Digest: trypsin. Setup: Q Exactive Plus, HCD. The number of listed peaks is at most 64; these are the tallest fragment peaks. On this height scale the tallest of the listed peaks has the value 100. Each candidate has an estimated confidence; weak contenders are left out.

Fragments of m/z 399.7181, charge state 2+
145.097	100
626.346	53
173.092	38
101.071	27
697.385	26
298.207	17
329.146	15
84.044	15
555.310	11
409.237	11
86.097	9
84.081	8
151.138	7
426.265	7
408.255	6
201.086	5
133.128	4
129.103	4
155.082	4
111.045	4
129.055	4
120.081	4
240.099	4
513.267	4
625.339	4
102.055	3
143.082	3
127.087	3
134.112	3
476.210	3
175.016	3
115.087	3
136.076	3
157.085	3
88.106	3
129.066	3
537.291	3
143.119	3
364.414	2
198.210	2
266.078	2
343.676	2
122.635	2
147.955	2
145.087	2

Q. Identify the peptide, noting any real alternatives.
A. TAAEQFK[Label:2H(4)]
Match confidence: secure, 99%

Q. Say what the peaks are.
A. 84.044 = E-H2O immonium; 101.071 = Q immonium; 102.055 = E immonium; 115.087 = int(AA-CO); 120.081 = F immonium; 133.128 = y1-H2O+; 134.112 = y1-NH3+; 143.082 = int(AA); 145.097 = a2+; 151.138 = y1+; 155.082 = b2-H2O+; 173.092 = b2+; 201.086 = int(AE); 298.207 = y2+; 329.146 = int(AEQ); 408.255 = y3-H2O+; 409.237 = y3-NH3+; 426.265 = y3+; 555.310 = y4+; 626.346 = y5+; 697.385 = y6+

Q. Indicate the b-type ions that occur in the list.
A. b2.

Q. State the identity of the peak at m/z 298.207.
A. The ion observed at m/z 298.207 is y2+. It represents the last 2 residues (FK), charge 1+.

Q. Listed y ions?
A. y1, y2, y3, y4, y5 and y6.

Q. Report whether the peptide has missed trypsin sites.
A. Missed cleavages: none.